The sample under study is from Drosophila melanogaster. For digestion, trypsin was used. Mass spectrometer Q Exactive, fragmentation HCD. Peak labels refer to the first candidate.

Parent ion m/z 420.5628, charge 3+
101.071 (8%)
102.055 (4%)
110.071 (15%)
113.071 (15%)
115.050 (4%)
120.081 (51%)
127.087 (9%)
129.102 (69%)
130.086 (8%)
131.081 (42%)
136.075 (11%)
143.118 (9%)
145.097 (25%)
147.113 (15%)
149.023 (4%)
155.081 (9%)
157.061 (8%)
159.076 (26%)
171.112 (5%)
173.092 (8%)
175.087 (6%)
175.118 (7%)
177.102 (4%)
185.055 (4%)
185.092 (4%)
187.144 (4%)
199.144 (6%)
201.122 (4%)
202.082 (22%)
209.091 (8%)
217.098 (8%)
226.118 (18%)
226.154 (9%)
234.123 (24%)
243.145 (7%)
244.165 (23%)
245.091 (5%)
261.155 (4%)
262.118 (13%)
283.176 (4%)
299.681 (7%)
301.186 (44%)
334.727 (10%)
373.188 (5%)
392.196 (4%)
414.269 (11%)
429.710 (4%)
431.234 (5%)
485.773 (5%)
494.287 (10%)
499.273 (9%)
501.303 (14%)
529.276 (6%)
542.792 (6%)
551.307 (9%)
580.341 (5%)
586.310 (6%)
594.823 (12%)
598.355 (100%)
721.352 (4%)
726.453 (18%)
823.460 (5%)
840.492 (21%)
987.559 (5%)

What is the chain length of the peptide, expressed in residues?
Peptide length = 12 residues.

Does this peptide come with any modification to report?
Negative.

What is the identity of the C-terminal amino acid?
Lysine, K.

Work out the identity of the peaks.
147.113: y1; 244.165: y2; 301.186: y3; 414.269: y4; 501.303: y5; 598.355: y6; 299.681: y6²⁺; 726.453: y7; 840.492: y8; 987.559: y9; 494.287: y9²⁺; 551.307: y10²⁺; 594.823: y11²⁺; 159.076: b2; 129.102: y1-H2O; 130.086: y1-NH3; 226.154: y2-H2O; 283.176: y3-H2O; 580.341: y6-H2O; 823.460: y8-NH3; 485.773: y9-NH3²⁺; 542.792: y10-NH3²⁺; 586.310: y11-NH3²⁺; 131.081: a2; 127.087: int. GP-CO; 143.118: int. IG-CO; 155.081: int. GP; 171.112: int. IG; 185.092: int. PS; 201.122: int. SI; 202.082: int. SN; 234.123: int. NF-CO; 243.145: int. NK; 262.118: int. NF; 120.081: immonium F

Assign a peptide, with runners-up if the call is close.
ASNFNKPSIGPK
Assignment confidence: confident

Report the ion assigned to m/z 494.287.
The ion at m/z 494.287 is y9²⁺, corresponding to the last 9 residues (FNKPSIGPK), charge 2+.

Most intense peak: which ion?
m/z: 598.355 | Ion: y6 | Description: the last 6 residues (PSIGPK), charge 1+